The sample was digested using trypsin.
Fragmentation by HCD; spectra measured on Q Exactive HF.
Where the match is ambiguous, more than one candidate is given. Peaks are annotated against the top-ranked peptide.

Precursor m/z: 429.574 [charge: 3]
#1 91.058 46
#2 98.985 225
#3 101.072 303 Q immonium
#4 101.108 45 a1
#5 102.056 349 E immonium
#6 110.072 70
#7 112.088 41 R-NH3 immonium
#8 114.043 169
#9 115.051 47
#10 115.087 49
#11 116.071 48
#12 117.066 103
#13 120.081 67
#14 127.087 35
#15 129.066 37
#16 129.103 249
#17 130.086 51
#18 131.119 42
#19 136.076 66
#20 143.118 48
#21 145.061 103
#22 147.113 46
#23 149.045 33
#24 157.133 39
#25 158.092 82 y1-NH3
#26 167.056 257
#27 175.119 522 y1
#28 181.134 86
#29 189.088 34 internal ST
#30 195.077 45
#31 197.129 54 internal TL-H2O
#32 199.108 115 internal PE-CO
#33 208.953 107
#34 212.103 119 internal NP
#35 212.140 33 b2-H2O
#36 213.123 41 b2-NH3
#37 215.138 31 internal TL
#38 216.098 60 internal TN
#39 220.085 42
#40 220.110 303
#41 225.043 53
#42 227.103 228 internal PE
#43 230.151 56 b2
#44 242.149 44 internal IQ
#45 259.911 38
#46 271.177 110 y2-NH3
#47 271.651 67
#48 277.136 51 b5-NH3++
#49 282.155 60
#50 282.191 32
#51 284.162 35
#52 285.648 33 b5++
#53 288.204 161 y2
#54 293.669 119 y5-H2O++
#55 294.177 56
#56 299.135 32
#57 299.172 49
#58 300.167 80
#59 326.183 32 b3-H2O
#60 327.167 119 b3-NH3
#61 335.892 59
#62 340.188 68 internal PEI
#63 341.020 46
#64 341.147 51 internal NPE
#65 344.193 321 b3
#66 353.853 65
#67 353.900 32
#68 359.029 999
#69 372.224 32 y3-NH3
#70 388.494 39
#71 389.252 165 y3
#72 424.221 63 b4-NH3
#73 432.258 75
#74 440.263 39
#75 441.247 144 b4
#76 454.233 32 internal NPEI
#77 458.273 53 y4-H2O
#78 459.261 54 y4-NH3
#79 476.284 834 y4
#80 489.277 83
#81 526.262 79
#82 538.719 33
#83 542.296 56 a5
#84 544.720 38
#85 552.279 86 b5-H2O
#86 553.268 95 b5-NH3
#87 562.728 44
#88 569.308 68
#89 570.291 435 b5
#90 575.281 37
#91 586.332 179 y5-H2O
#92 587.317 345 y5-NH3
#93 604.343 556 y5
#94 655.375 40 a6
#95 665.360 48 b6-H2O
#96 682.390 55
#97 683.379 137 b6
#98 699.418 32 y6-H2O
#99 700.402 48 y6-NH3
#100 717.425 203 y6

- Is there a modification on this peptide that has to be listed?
  None.

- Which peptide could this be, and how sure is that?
  KTNPEIQSTLR
How sure: 99%

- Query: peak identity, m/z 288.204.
  The ion observed at m/z 288.204 is y2. It represents the last 2 residues (LR), charge 1+.

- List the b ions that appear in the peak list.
  b2, b3, b4, b5 and b6.